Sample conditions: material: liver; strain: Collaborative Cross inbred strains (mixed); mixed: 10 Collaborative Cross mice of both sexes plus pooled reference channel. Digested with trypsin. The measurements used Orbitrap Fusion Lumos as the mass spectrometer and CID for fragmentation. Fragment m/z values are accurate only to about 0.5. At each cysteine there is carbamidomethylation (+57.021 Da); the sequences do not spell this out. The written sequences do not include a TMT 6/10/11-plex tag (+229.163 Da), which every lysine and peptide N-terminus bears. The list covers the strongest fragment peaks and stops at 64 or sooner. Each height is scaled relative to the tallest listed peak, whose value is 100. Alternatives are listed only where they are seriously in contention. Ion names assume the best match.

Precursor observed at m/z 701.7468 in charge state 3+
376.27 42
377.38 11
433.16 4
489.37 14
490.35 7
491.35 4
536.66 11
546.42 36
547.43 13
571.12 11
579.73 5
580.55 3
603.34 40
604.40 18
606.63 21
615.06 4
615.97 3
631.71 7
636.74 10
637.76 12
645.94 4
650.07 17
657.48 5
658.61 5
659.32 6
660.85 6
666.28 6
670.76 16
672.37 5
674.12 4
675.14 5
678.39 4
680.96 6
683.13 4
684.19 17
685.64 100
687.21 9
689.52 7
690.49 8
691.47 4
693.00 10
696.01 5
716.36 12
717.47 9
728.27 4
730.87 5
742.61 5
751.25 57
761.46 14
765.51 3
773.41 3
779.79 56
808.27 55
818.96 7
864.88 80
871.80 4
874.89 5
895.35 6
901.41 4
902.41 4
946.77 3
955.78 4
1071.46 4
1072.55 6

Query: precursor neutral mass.
Result 2102.219 Da; calc: (m/z − 1.00728) × 3.

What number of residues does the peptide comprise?
Length: 17 residues.

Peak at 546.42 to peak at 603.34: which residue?
The separation is 56.92, consistent with glycine (G) at residue mass 57.02.

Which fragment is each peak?
685.64	b12-H2O++
864.88	b16++
751.25	b13++
779.79	b14++
808.27	b15++
376.27	y1
603.34	y4
546.42	y3
604.40	y4 isotope
650.07	b11-H2O++
489.37	y2
547.43	y3 isotope
716.36	y5
536.66	b8++
571.12	b9-H2O++ or b3
377.38	y1 isotope
901.41	b6
1071.46	b8
773.41	b5

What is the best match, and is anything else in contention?
1. DLLMAQGLSASALGGLK: confident

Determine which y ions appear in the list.
y1, y2, y3, y4 and y5.